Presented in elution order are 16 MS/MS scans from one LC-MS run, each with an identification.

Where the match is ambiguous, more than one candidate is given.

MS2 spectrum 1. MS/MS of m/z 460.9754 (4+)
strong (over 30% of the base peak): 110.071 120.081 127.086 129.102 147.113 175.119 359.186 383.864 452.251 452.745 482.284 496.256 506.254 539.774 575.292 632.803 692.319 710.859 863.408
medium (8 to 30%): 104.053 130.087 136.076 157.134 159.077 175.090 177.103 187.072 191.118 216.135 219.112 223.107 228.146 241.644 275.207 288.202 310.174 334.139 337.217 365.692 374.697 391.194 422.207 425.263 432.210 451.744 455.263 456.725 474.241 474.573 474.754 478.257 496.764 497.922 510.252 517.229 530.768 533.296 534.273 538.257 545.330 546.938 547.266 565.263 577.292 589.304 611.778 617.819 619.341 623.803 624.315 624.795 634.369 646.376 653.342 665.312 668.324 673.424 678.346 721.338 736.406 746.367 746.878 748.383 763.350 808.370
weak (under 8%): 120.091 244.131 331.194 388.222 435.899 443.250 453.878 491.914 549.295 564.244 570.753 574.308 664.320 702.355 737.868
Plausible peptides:
* RAMFADASKDEHGHLR (very likely, 90%)
Precursor error: -4.0 ppm | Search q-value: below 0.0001 | Species: Akkermansia muciniphila
Marked peaks:
y1 175.119
y2 288.202
y3 425.263
y4 482.284
y4²⁺ 241.644
y5 619.341
y5²⁺ 310.174
y6 748.383
y6²⁺ 374.697
y7 863.408
y7²⁺ 432.210
y8²⁺ 496.256
y9²⁺ 539.774
y10²⁺ 575.292
y10³⁺ 383.864
y11²⁺ 632.803
y11³⁺ 422.207
y12²⁺ 668.324
b2 228.146
b3 359.186
b4 506.254
b5 577.292
b6 692.319
b7 763.350
b10²⁺ 547.266
b11²⁺ 611.778
b12³⁺ 453.878
y6-H2O²⁺ 365.692
y9-H2O²⁺ 530.768
y11-H2O²⁺ 623.803
b10-H2O²⁺ 538.257
a3 331.194
a4 478.257
a5 549.295
a6 664.320
precursor-NH3⁴⁺ 456.725
internal AS 159.077
internal AD 187.072
internal FA-CO 191.118
internal SK 216.135
internal FA 219.112
internal KD 244.131
internal FAD 334.139
imm. M 104.053
imm. H 110.071
imm. F 120.081

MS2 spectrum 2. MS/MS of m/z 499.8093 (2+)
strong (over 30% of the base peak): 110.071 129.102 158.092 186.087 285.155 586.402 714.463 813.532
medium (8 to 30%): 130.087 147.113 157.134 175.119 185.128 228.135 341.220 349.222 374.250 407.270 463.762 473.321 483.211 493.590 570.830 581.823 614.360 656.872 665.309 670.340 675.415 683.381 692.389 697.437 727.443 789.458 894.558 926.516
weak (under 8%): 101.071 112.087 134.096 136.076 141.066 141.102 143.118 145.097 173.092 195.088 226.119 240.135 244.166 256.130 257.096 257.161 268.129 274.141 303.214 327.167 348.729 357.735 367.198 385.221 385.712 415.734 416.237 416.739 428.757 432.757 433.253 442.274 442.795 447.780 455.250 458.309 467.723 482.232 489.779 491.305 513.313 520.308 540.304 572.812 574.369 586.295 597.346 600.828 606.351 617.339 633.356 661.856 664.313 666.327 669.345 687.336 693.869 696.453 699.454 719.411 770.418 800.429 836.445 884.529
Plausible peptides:
* NAVQLVARK (near certain, 99%)
Precursor error: +0.8 ppm | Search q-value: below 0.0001 | Species: Akkermansia muciniphila
Marked peaks:
y1 147.113
y2 303.214
y3 374.250
y4 473.321
y5 586.402
y6 714.463
y6²⁺ 357.735
y7 813.532
y7²⁺ 407.270
b2 186.087
b3 285.155
y1-H2O 129.102
y1-NH3 130.087
y6-NH3 697.437
y6-NH3²⁺ 349.222
b3-NH3 268.129
a2 158.092
a3 257.161
internal VQL 341.220
imm. Q 101.071
imm. R-NH3 112.087
Likely co-fragmented peptide: LATATIHNTTAVKR, charge 3, m/z 499.62; its peaks: y1 175.119, b2 185.128, y5 574.369, y6 675.415, y7 789.458, y8 926.516

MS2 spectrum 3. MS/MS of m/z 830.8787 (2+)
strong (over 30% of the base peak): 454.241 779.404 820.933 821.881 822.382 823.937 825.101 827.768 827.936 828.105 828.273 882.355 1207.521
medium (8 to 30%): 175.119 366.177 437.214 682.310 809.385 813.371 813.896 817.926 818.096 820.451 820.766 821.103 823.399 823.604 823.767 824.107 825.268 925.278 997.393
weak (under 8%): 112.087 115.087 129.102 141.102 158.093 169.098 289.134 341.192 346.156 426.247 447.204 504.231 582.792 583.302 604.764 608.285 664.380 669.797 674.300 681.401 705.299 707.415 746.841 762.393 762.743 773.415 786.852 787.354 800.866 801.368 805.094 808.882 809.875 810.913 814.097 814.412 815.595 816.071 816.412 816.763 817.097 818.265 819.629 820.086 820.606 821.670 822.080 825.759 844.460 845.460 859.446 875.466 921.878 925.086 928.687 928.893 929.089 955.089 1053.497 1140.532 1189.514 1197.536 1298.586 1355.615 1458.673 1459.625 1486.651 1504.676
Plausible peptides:
* APERPIDCGNSGTGMR (near certain, 99%)
Precursor error: -1.7 ppm | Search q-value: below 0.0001 | Species: Akkermansia muciniphila
Marked peaks:
y1 175.119
y6 608.285
y9 882.355
y10 997.393
y12 1207.521
y13²⁺ 682.310
y14²⁺ 746.841
b2 169.098
b4 454.241
b6 664.380
b7 779.404
b10 1053.497
b11 1140.532
b12 1197.536
b13 1298.586
b14 1355.615
b15 1486.651
y1-NH3 158.093
y2-NH3 289.134
y3-NH3 346.156
y4-NH3 447.204
y5-NH3 504.231
y7-NH3 705.299
y12-H2O 1189.514
y15-NH3²⁺ 786.852
b4-NH3 437.214
b7-NH3 762.393
b14-NH3²⁺ 669.797
a2 141.102
a4 426.247
precursor-H2O²⁺ 821.881
precursor-NH3²⁺ 822.382
imm. R-NH3 112.087
y15-NH3²⁺+i 787.354

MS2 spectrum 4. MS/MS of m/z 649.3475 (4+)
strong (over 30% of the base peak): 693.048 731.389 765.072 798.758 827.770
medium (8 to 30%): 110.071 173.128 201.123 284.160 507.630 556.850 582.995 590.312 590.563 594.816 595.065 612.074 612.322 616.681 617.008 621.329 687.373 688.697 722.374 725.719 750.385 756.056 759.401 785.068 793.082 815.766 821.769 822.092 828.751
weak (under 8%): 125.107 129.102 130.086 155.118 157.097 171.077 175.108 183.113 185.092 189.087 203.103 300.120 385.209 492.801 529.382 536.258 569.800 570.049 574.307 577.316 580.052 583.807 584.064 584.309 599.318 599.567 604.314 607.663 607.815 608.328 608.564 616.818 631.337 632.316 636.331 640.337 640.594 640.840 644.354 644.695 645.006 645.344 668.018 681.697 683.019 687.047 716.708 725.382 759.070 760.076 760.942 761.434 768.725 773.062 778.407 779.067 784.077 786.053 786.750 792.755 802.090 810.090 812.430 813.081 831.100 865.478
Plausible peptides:
* LSTTDQTTPEHRDQIRADIIRK (very likely, 90%)
Precursor error: +1.4 ppm | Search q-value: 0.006 | Species: Akkermansia muciniphila
Marked peaks:
y4 529.382
y9²⁺ 556.850
y12²⁺ 760.942
y12³⁺ 507.630
y14³⁺ 582.995
y15³⁺ 616.681
y17³⁺ 693.048
y18³⁺ 731.389
y19³⁺ 765.072
y20³⁺ 798.758
y20⁴⁺ 599.318
y21³⁺ 827.770
b2 201.123
y1-H2O 129.102
y1-NH3 130.086
y14-NH3²⁺ 865.478
b2-H2O 183.113
b3-H2O 284.160
b4-H2O 385.209
a2 173.128
internal ST-H2O 171.077
internal TT-CO 175.108
internal TT-H2O 185.092
internal ST 189.087
internal TT 203.103
imm. H 110.071
y20⁴⁺+i 599.567

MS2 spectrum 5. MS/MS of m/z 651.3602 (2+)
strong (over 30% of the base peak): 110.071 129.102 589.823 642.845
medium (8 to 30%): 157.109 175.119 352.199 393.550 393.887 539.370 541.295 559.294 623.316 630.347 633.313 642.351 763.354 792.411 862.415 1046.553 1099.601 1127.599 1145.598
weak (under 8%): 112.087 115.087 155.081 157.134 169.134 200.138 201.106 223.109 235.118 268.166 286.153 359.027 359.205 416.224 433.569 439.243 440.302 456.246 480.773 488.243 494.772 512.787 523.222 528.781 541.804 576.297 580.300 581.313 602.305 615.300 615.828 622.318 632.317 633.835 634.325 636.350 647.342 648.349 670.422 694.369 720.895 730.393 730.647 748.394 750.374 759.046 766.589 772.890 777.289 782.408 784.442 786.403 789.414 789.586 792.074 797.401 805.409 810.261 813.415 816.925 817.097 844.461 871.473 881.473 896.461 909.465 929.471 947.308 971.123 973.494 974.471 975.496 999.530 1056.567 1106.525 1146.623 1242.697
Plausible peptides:
* RVALVMGGSQGAR (near certain, 99%)
Precursor error: +1.9 ppm | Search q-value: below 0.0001 | Species: Akkermansia muciniphila
Marked peaks:
y1 175.119
y7 632.317
y8 763.354
y9 862.415
y10 975.496
y11 1046.553
y12 1145.598
b4 440.302
b5 539.370
b8 784.442
b9 871.473
b10 999.530
b11 1056.567
b11²⁺ 528.781
b12 1127.599
y1-H2O 157.109
y3-NH3 286.153
a12 1099.601
precursor-H2O²⁺ 642.351
precursor-NH3²⁺ 642.845
imm. R-NH3 112.087

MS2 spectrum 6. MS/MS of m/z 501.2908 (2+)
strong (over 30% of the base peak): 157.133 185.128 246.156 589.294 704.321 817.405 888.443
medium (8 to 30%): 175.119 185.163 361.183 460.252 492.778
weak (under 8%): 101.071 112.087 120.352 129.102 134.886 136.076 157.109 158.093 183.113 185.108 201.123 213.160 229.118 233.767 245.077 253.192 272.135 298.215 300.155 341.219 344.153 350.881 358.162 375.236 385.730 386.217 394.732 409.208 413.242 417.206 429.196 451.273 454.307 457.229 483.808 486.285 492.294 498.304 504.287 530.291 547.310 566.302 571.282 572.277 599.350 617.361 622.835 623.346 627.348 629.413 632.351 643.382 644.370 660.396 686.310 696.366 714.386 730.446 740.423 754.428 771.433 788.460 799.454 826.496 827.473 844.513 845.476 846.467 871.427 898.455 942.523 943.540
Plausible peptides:
* RDLIESIR (very likely, 90%)
Precursor error: +0.5 ppm | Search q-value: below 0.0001 | Species: Akkermansia muciniphila
Marked peaks:
y1 175.119
y3 375.236
y4 504.287
y5 617.361
y6 730.446
y7 845.476
b2 272.135
b4 498.304
b5 627.348
b6 714.386
b7 827.473
y1-H2O 157.109
y1-NH3 158.093
y5-H2O 599.350
b6-H2O 696.366
precursor-H2O²⁺ 492.294
precursor-NH3²⁺ 492.778
imm. R-NH3 112.087
Likely co-fragmented peptide: LAIDEVDAR, charge 2, m/z 501.27; its peaks: b2 185.128, y2 246.156, b3 298.215, y3 361.183, b4 413.242, y4 460.252, y5 589.294, y6 704.321, y7 817.405, y8 888.443

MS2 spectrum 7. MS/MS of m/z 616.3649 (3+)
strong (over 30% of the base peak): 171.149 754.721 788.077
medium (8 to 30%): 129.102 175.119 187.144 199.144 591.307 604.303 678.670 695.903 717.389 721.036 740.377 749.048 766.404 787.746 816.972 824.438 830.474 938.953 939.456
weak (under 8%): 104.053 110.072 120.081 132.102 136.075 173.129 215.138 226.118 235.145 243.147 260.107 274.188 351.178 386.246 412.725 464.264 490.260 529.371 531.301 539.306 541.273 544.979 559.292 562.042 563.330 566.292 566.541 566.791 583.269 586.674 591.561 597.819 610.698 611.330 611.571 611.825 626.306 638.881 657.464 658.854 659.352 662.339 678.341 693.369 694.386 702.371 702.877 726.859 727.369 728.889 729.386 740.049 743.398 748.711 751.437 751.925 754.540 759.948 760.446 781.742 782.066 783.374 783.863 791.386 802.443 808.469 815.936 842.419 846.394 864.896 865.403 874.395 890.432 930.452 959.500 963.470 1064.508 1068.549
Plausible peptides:
* TINKNGAYNTLKKVGLL (very likely, 90%)
Precursor error: +2.8 ppm | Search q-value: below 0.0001 | Species: Akkermansia muciniphila
Marked peaks:
y1 132.102
y5 529.371
y6 657.464
y12²⁺ 638.881
y13²⁺ 695.903
y14²⁺ 759.948
y15²⁺ 816.972
b2 215.138
y14-NH3²⁺ 751.437
a2 187.144
imm. Y 136.075
y14²⁺+i 760.446
Likely co-fragmented peptide: AAAHLPRVDAIGGSSAGVIINSEVR, charge 4, m/z 615.84; its peaks: y1 175.119, y2 274.188, b4 351.178, b5 464.264, y4 490.260, y5 604.303, y6 717.389, y7 830.474

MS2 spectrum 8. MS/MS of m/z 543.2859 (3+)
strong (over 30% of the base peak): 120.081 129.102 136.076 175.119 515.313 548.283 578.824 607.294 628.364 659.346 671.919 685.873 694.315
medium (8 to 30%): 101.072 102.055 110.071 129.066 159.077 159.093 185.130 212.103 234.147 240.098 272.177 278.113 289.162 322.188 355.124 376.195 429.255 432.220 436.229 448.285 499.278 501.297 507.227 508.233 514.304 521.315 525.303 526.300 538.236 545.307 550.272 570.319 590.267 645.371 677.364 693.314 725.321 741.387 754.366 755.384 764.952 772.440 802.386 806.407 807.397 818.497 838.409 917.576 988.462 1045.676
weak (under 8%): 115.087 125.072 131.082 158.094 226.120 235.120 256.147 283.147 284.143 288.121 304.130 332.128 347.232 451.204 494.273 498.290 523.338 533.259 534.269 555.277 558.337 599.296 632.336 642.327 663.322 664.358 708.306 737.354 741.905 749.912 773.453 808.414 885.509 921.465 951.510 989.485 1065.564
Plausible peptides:
* EQDVDRLLNLQER (near certain, 99%)
Precursor error: +2.0 ppm | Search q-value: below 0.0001 | Species: Akkermansia muciniphila
Marked peaks:
y1 175.119
y3 432.220
y4 545.307
y5 659.346
y6 772.440
y7 885.509
y8²⁺ 521.315
y9²⁺ 578.824
y10²⁺ 628.364
y11²⁺ 685.873
y12²⁺ 749.912
y1-NH3 158.094
y5-NH3 642.327
y9-NH3²⁺ 570.319
y11-NH3²⁺ 677.364
y12-NH3²⁺ 741.387
b2-H2O 240.098
b3-H2O 355.124
b6-H2O 725.321
b7-H2O 838.409
a1 102.055
imm. Q 101.072

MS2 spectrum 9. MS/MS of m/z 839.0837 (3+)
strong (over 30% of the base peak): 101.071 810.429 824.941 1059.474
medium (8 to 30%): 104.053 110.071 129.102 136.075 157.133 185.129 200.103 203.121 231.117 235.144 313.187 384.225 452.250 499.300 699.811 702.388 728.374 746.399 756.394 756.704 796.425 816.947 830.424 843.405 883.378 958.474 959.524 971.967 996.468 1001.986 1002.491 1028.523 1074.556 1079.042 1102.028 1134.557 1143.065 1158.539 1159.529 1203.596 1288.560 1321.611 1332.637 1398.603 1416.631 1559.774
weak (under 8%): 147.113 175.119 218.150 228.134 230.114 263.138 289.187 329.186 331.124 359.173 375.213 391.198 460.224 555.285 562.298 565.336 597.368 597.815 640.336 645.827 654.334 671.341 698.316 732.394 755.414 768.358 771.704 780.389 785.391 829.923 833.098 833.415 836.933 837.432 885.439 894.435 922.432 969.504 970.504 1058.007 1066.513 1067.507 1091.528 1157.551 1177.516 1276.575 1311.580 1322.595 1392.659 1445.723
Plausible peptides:
* AIQAESGADINIEEDGTVHIYAAK (near certain, 99%)
Precursor error: +2.2 ppm | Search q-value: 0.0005 | Species: Akkermansia muciniphila
Marked peaks:
y1 147.113
y2 218.150
y3 289.187
y4 452.250
y5 565.336
y6 702.388
y9 959.524
y10 1074.556
y11 1203.596
y12 1332.637
y13 1445.723
y14 1559.774
y14²⁺ 780.389
y15²⁺ 836.933
y16²⁺ 894.435
y18²⁺ 958.474
y19²⁺ 1001.986
y20²⁺ 1066.513
y21²⁺ 1102.028
b2 185.129
b3 313.187
b4 384.225
y1-H2O 129.102
y16-H2O²⁺ 885.439
y20-NH3²⁺ 1058.007
y22-NH3²⁺ 1157.551
a2 157.133
precursor-NH3³⁺ 833.415
internal SGAD 331.124
imm. Q 101.071
imm. H 110.071
imm. Y 136.075
y15²⁺+i 837.432
y19²⁺+i 1002.491
Likely co-fragmented peptide: YVQEYLDREDSYV, charge 2, m/z 839.88; its peaks: b2 263.138, b3 391.198, y7 883.378, y8 996.468, y9 1159.529, y10 1288.560, b10 1311.580, y11 1416.631

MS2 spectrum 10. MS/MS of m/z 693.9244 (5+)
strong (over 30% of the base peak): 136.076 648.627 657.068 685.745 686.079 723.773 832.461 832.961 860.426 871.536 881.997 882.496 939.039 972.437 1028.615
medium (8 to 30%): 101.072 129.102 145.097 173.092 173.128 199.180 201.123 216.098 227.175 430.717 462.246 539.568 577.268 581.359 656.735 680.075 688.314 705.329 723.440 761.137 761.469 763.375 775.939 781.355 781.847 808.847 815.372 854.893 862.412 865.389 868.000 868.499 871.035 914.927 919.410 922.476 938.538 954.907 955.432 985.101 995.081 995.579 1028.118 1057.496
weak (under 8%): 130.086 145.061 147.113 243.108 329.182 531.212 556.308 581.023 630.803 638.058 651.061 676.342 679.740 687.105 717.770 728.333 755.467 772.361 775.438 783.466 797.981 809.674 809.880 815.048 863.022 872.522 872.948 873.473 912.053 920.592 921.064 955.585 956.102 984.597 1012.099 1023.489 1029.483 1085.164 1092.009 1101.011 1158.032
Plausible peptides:
* DMSRPTHYERNNDIVDLGSNQYPSVDWTR (near certain, 99%)
Precursor error: +1.5 ppm | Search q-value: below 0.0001 | Species: Akkermansia muciniphila
Marked peaks:
y3 462.246
y4 577.268
y5 676.342
y6 763.375
y7 860.426
y7²⁺ 430.717
y8 1023.489
y12²⁺ 705.329
b6 688.314
b13²⁺ 808.847
b13³⁺ 539.568
b14²⁺ 865.389
b15²⁺ 914.927
b16²⁺ 972.437
b16³⁺ 648.627
b18²⁺ 1057.496
b19²⁺ 1101.011
b20²⁺ 1158.032
b20³⁺ 772.361
b21³⁺ 815.048
b19-H2O²⁺ 1092.009
imm. Q 101.072
imm. Y 136.076

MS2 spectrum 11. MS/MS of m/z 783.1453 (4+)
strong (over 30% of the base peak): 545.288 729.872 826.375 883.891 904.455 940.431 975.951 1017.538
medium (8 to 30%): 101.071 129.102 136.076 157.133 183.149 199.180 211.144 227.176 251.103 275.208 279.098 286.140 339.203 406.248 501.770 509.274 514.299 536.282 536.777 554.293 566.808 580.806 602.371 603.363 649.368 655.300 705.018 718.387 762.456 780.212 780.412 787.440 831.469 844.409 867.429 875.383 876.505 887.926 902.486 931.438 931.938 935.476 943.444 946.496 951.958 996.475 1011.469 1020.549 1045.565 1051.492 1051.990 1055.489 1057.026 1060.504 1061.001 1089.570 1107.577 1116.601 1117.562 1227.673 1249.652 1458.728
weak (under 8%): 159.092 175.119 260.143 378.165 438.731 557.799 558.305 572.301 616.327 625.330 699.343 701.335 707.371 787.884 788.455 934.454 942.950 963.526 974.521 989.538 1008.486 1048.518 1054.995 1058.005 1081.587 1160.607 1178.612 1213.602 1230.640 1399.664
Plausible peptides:
* DYVIRQELPLQSNDPMNAVDLDTAQKR (near certain, 99%)
Precursor error: -1.3 ppm | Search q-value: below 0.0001 | Species: Akkermansia muciniphila
Marked peaks:
y1 175.119
y5 603.363
y6 718.387
y7 831.469
y8 946.496
y9 1045.565
y10 1116.601
y11 1230.640
y13 1458.728
y13²⁺ 729.872
y15²⁺ 844.409
y16²⁺ 887.926
y17²⁺ 951.958
y19²⁺ 1057.026
y19³⁺ 705.018
b2 279.098
b3 378.165
b7 904.455
b8 1017.538
b8²⁺ 509.274
b9²⁺ 557.799
b10 1227.673
y17-H2O²⁺ 942.950
y17-NH3²⁺ 943.444
y19-NH3²⁺ 1048.518
a2 251.103
a8 989.538
internal AVD 286.140
internal PLQ 339.203
imm. Q 101.071
imm. Y 136.076
b9²⁺+i 558.305

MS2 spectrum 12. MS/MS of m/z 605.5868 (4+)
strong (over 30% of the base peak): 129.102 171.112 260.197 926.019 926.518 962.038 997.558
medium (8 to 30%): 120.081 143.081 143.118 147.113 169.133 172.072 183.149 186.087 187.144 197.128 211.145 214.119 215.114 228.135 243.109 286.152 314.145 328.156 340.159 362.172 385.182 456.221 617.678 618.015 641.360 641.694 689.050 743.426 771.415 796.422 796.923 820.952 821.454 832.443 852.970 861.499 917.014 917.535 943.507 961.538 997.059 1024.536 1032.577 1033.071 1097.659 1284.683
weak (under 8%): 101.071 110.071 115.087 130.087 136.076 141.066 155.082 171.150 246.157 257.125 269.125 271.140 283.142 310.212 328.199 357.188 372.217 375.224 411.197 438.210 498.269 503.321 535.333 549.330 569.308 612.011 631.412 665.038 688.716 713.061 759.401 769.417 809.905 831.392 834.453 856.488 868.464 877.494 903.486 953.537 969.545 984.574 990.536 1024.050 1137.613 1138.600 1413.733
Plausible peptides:
* LGGGAAAAPIVKEFFETEKKDIK (near certain, 99%)
Precursor error: +0.9 ppm | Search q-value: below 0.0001 | Species: Akkermansia muciniphila
Marked peaks:
y1 147.113
y2 260.197
y3 375.224
y4 503.321
y5 631.412
y5³⁺ 211.145
y7 861.499
y8 990.536
y9 1137.613
y10 1284.683
y11 1413.733
y12²⁺ 771.415
y13²⁺ 820.952
y14²⁺ 877.494
y15²⁺ 926.019
y15³⁺ 617.678
y16²⁺ 961.538
y16³⁺ 641.360
y17²⁺ 997.059
y17³⁺ 665.038
y18²⁺ 1032.577
y18³⁺ 688.716
y22³⁺ 769.417
b2 171.112
b3 228.135
b7 498.269
b8 569.308
y1-H2O 129.102
y1-NH3 130.087
y6-NH3 743.426
y6-NH3²⁺ 372.217
y15-H2O²⁺ 917.014
y18-NH3²⁺ 1024.050
a2 143.118
internal GGG 172.072
internal GGA 186.087
internal AAA 214.119
internal GGGA 243.109
internal GGAA 257.125
internal GAAA 271.140
internal PIV 310.212
imm. F 120.081
y15³⁺+i 618.015
y16³⁺+i 641.694
y13²⁺+i 821.454
y15²⁺+i 926.518
y16²⁺+i 962.038
y17²⁺+i 997.558
y18²⁺+i 1033.071

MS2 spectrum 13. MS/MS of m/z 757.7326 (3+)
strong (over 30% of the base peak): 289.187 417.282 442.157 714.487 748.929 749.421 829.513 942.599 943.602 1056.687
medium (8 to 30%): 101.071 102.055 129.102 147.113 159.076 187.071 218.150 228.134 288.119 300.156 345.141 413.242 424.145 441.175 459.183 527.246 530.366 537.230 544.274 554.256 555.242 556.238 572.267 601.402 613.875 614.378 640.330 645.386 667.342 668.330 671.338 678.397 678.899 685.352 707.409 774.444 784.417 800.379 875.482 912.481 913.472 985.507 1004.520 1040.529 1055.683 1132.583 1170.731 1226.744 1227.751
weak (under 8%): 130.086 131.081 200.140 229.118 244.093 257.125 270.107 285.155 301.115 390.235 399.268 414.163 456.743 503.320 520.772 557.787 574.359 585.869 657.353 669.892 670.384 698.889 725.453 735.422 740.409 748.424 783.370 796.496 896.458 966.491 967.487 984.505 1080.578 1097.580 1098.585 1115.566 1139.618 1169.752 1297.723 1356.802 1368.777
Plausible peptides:
* KQLDDALQQVQETEAAIATAK (near certain, 98%)
Precursor error: +0.2 ppm | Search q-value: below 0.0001 | Species: Akkermansia muciniphila
Marked peaks:
y1 147.113
y2 218.150
y4 390.235
y5 503.320
y6 574.359
y7 645.386
y8 774.444
y9 875.482
y10 1004.520
y11 1132.583
b6 671.338
b7 784.417
b8 912.481
b8²⁺ 456.743
b9 1040.529
b9²⁺ 520.772
b10 1139.618
y1-H2O 129.102
y1-NH3 130.086
y2-H2O 200.140
y11-NH3 1115.566
y11-H2O²⁺ 557.787
imm. Q 101.071
imm. E 102.055
Likely co-fragmented peptide: TGEGNLLDLAIKAAK, charge 2, m/z 757.44; its peaks: b2 159.076, b3 288.119, y3 289.187, b4 345.141, y4 417.282, b5 459.183, y5 530.366, b6 572.267, y6 601.402, b7 685.352, y7 714.487, b8 800.379, y8 829.513, y9 942.599, b10 984.505, y10 1055.683, b11 1097.580, y12 1226.744

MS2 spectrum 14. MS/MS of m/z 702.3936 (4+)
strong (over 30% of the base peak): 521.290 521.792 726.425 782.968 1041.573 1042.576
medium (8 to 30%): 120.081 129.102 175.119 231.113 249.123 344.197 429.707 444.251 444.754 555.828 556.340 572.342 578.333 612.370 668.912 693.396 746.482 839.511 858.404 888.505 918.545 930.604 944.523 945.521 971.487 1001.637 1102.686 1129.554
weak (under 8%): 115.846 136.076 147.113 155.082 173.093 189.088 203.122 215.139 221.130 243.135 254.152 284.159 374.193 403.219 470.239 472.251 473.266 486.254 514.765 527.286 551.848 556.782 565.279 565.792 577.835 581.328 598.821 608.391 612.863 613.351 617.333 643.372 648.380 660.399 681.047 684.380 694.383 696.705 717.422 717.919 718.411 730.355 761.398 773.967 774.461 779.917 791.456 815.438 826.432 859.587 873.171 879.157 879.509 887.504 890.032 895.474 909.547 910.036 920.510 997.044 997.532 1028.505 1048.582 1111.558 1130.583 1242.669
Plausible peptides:
* ATTDRANQIGTLLDILPGQVRELRR (very likely, 90%)
Precursor error: -4.3 ppm | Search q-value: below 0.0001 | Species: Akkermansia muciniphila
Marked peaks:
y1 175.119
y9²⁺ 555.828
y10²⁺ 612.370
y11²⁺ 668.912
y12²⁺ 726.425
y13²⁺ 782.968
y14²⁺ 839.511
y15²⁺ 890.032
y16²⁺ 918.545
b2 173.093
b7 730.355
b8 858.404
b8²⁺ 429.707
b9 971.487
b9²⁺ 486.254
b10 1028.505
b10²⁺ 514.765
b11 1129.554
b11²⁺ 565.279
y11-NH3²⁺ 660.399
y12-H2O²⁺ 717.422
y12-NH3²⁺ 717.919
y13-H2O²⁺ 773.967
y13-NH3²⁺ 774.461
y16-H2O²⁺ 909.547
y16-NH3²⁺ 910.036
b2-H2O 155.082
b11-H2O 1111.558
Likely co-fragmented peptide: FTIPGPFAPSQLK, charge 2, m/z 701.89; its peaks: y1 147.113, b2 249.123, y5 572.342, y6 643.372, y8 887.504, y9 944.523, y10 1041.573

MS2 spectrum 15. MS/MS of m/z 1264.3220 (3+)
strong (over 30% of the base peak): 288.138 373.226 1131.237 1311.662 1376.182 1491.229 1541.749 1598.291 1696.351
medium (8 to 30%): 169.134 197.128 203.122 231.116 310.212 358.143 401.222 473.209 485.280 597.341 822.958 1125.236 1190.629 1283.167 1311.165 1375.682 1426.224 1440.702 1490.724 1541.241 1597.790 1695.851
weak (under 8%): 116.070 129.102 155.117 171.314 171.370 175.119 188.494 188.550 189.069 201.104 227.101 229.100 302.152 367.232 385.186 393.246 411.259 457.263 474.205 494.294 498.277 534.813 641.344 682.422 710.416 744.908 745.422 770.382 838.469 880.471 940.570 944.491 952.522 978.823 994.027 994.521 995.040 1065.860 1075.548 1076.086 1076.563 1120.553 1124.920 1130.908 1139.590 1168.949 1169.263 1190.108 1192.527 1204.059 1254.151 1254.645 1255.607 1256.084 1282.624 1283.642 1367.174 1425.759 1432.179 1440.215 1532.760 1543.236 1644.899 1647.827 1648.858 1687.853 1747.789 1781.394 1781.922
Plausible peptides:
* VMGLPVITTEEGGQTQYVQDGVSGYIVPVRNSAAVR (near certain, 99%)
Precursor error: +2.2 ppm | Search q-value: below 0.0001 | Species: Akkermansia muciniphila
Marked peaks:
y1 175.119
y9²⁺ 485.280
y10²⁺ 534.813
y14²⁺ 744.908
y16 1644.899
y16²⁺ 822.958
y17²⁺ 880.471
y18²⁺ 944.491
y19²⁺ 994.027
y20²⁺ 1075.548
y21²⁺ 1139.590
y22²⁺ 1190.108
y23²⁺ 1254.151
y25²⁺ 1311.165
y26²⁺ 1375.682
y27²⁺ 1440.215
y28²⁺ 1490.724
y29²⁺ 1541.241
y30²⁺ 1597.790
y32²⁺ 1695.851
b2 231.116
b3 288.138
b4 401.222
b5 498.277
b6 597.341
b7 710.416
y9-NH3 952.522
y26-NH3²⁺ 1367.174
y29-NH3²⁺ 1532.760
a2 203.122
a4 373.226
a7 682.422
internal MGL 302.152
internal LPV 310.212
internal GLPV 367.232
internal PVIT 411.259
internal PVITTE 641.344
y19²⁺+i 994.521
y23²⁺+i 1254.645
y25²⁺+i 1311.662
y26²⁺+i 1376.182
y28²⁺+i 1491.229
y30²⁺+i 1598.291

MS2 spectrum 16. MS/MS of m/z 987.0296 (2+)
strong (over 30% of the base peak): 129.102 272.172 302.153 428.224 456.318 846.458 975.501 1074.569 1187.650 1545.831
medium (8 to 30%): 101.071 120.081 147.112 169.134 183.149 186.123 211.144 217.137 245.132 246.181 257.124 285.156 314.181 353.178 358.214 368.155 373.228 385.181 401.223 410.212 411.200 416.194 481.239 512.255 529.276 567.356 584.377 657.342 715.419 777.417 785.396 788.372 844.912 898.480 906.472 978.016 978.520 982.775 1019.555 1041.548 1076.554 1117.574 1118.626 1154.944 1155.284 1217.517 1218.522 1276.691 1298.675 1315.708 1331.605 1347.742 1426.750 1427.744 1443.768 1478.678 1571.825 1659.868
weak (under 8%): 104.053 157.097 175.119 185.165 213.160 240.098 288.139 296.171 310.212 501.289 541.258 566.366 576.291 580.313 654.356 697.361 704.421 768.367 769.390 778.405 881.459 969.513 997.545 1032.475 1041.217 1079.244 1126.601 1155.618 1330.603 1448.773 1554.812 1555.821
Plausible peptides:
* GAGKNPTASAVISDIITAMR (near certain, 99%)
Precursor error: +1.8 ppm | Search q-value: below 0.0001 | Species: Akkermansia muciniphila
Marked peaks:
y1 175.119
y6 704.421
y8 906.472
y9 1019.555
y10 1118.626
y12 1276.691
y13 1347.742
y14 1448.773
y15 1545.831
y16 1659.868
b4 314.181
b5 428.224
b8 697.361
b4-H2O 296.171
b5-H2O 410.212
b5-NH3 411.200
a2 101.071
precursor-H2O²⁺ 978.016
precursor-NH3²⁺ 978.520
imm. M 104.053
Likely co-fragmented peptide: LMGVQQQLVEMMQPIVK, charge 2, m/z 986.53; its peaks: y1 147.112, b2 245.132, y2 246.181, b3 302.153, b4 401.223, y4 456.318, b5 529.276, y5 584.377, b6 657.342, y6 715.419, b7 785.396, y7 846.458, b8 898.480, y8 975.501, b9 997.545, y9 1074.569, y10 1187.650, y11 1315.708, y12 1443.768, y13 1571.825

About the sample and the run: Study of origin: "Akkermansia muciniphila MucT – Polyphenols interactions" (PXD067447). Organism: Akkermansia muciniphila ATCC BAA-835. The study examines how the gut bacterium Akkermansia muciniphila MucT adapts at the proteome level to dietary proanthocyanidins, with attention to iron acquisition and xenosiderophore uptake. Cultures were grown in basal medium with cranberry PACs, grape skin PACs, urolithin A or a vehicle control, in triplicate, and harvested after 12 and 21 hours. Recorded for this sample: strain: MucT (ATCC BAA-835); material: cells; medium: basal medium; treatment: vehicle control; time: 12 h. Protein cleavage by trypsin. Peptides were fragmented with HCD and the spectra were recorded on Orbitrap Exploris 480.